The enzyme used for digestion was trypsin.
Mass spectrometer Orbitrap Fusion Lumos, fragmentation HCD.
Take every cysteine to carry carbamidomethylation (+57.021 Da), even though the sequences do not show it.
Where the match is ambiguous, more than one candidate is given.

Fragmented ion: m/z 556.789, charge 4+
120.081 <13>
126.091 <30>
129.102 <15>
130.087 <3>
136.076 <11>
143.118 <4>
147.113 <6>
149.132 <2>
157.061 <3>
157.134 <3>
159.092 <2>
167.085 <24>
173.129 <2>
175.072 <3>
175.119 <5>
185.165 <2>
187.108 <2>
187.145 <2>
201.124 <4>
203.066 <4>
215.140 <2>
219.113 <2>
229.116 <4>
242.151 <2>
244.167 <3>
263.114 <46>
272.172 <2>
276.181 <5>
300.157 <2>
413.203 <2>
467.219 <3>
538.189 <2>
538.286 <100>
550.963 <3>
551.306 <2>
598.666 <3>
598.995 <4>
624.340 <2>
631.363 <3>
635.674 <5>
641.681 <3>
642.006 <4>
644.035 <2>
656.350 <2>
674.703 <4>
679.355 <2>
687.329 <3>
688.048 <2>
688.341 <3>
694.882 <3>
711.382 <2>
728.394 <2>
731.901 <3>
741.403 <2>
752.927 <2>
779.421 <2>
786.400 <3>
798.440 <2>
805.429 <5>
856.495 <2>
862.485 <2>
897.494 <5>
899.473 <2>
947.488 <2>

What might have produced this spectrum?
SDVEAIFSKYGKIVGCSVHK
Match confidence: 0.99
Not ruled out: none

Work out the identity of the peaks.
120.081 -> imm F, 129.102 -> y1-H2O, 130.087 -> y1-NH3, 136.076 -> imm Y, 147.113 -> y1, 175.072 -> a2, 203.066 -> b2, 598.666 -> y16^3, 624.340 -> y11^2, 641.681 -> y17^3, 674.703 -> y18^3, 687.329 -> y6, 711.382 -> b13-NH3^2, 731.901 -> y13^2, 786.400 -> y7, 805.429 -> y14^2, 897.494 -> y16^2, 899.473 -> y8